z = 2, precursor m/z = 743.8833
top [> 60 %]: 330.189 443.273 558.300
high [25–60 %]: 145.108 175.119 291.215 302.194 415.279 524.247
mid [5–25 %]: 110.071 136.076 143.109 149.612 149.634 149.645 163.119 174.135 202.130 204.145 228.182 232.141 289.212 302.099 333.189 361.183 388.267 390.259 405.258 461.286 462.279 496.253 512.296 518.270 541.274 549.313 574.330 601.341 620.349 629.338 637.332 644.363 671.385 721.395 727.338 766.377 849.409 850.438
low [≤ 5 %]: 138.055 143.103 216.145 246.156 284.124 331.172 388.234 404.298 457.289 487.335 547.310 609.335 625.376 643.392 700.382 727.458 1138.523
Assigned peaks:
y1: 291.215
y2: 405.258
y3: 462.279
y4: 549.313
y5: 620.349
y6: 721.395
y7: 850.438
b1: 232.141
b2: 361.183
b3: 524.247
b4: 637.332
b5: 766.377
y2-NH3: 388.234
b6-H2O: 849.409
a1: 204.145
a2: 333.189
a3: 496.253
a4: 609.335
imm Y: 136.076
intact tag: 145.108
Potential peptides: {"(+144.10)-SEYIETASGNK(+144.10)": 0.99}
PTMs: an iTRAQ 4-plex tag on the N-terminus and an iTRAQ 4-plex tag on K11 | Calculated mass: 1485.7555 Da | Mass error: -2.3 ppm | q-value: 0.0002 | Taxon: Mus musculus | Stretches of unproven order: none

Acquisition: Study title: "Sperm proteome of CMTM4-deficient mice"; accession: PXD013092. Taxonomy: Mus musculus. Conditions of this sample: material: sperm; itraq mix: Cmtm4 knockout and wild type. The protease used was trypsin. The instrument in this experiment was Q Exactive.